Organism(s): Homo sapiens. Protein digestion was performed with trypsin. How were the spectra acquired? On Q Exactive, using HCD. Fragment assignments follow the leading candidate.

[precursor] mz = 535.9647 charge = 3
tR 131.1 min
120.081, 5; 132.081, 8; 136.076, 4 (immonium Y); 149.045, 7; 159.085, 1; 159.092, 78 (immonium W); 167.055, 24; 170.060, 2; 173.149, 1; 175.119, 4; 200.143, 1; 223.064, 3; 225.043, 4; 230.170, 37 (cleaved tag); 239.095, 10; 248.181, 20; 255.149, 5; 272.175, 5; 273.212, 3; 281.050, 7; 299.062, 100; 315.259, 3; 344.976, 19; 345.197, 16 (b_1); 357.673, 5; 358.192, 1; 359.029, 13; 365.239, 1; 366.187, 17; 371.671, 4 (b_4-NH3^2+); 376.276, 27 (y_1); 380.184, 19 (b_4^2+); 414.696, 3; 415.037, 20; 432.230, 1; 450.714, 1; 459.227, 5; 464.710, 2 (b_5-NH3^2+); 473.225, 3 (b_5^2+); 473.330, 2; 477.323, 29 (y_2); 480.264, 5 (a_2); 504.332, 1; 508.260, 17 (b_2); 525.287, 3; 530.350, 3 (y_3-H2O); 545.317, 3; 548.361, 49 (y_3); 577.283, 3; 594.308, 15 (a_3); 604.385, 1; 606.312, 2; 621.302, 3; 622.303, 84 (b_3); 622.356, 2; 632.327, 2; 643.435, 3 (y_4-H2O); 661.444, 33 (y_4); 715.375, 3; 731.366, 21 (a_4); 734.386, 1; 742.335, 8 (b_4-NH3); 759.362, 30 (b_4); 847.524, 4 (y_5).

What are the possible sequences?
[+229.1629]-DYNHWLATK[+229.1629]
Probability correct: 99%

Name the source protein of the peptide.
Carbamoyl-phosphate synthase [ammonia], mitochondrial (CPS1, P31327), residues 139 to 147.